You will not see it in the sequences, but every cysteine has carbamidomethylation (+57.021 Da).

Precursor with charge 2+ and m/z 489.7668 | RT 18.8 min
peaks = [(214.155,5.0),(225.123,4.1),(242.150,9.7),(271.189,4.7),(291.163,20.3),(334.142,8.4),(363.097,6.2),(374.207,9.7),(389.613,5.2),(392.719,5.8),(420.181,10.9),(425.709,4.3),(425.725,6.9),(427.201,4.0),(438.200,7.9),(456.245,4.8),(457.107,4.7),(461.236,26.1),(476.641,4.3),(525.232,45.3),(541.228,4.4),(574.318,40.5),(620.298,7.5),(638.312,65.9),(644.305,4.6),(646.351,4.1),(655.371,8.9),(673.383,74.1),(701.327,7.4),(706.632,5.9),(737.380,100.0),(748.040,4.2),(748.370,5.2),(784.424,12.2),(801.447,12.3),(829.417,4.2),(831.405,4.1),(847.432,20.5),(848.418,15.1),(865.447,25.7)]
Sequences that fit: {"IQVLSM[Oxidation]SGK": "99%"}
Modifications: oxidation on M6
Molecular formula: C41H75N11O14S
Calculated mass: 977.5216 Da
Bonds covered: 6 of 8
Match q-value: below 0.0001
Organism: Bos taurus
Precursor neutral mass: 977.519 Da
Order not shown by the fragments: S7-K9
Marked peaks: 291.163 -> y3, 438.200 -> y4, 525.232 -> y5, 638.312 -> y6, 737.380 -> y7, 865.447 -> y8, 242.150 -> b2, 461.236 -> y5-CH4SO, 574.318 -> y6-CH4SO, 620.298 -> y6-H2O, 673.383 -> y7-CH4SO, 801.447 -> y8-CH4SO, 847.432 -> y8-H2O, 848.418 -> y8-NH3, 225.123 -> b2-NH3, 214.155 -> a2

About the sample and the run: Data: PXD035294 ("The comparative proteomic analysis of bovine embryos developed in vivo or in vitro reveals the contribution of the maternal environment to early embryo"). Biological source: Bos taurus. Sample details: material: pool of 4 embryos; time: 8-12 cell stage. enzyme=trypsin. The instrument in this experiment was timsTOF.